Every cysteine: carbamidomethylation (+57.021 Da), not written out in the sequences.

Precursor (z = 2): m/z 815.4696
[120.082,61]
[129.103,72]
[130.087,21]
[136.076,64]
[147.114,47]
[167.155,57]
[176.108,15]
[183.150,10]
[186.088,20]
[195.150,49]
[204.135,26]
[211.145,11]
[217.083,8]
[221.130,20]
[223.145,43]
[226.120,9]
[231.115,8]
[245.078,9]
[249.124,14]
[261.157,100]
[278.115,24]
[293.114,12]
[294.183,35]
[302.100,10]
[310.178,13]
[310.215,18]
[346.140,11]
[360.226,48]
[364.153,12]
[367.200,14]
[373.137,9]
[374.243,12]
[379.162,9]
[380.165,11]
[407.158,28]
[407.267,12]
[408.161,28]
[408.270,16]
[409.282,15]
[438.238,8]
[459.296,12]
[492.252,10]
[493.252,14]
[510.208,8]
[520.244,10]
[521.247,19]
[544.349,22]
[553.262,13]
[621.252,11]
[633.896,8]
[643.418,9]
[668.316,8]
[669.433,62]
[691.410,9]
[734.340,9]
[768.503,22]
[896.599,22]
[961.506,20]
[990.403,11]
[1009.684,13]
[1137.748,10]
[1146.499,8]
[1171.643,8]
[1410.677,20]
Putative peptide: FTDEGALKVPLVVGGK
Reliability: almost certain, 99%
Calculated monoisotopic mass: 1628.9138 Da | Mass error: +6.7 ppm | Cleavages seen: 12 of 15 | Protein: Multifunctional fusion protein (PUT2, Q5AK46) | Neutral mass: 1628.925 Da
Labelled peaks: y3 261.16, y1-H2O 129.10, y7 669.43, imm. F 120.08, y4 360.23, y1 147.11, y2 204.14, y9 896.60, y8 768.50, y1-NH3 130.09, a2 221.13, b9 961.51, int. VPL 310.22, int. VPLV 409.28, b2 249.12, y10 1009.68, b3 364.15, y5 459.30, int. PL 211.15, b3-H2O 346.14, b6 621.25, int. PL-CO 183.15, int. DEG 302.10, y12 1137.75, int. DEGA 373.14, int. DE 245.08, y14^2 691.41, b7 734.34, b2-H2O 231.12, b11 1171.64, y13^2 633.90, int. TD 217.08

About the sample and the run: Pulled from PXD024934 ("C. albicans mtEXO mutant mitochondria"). Species sampled: Candida albicans. Recorded for this sample: material: isolated mitochondria; extract: FASP trypsin digest. Proteins were proteolysed with trypsin. The instrument was LTQ Orbitrap Elite, and the fragmentation method was HCD.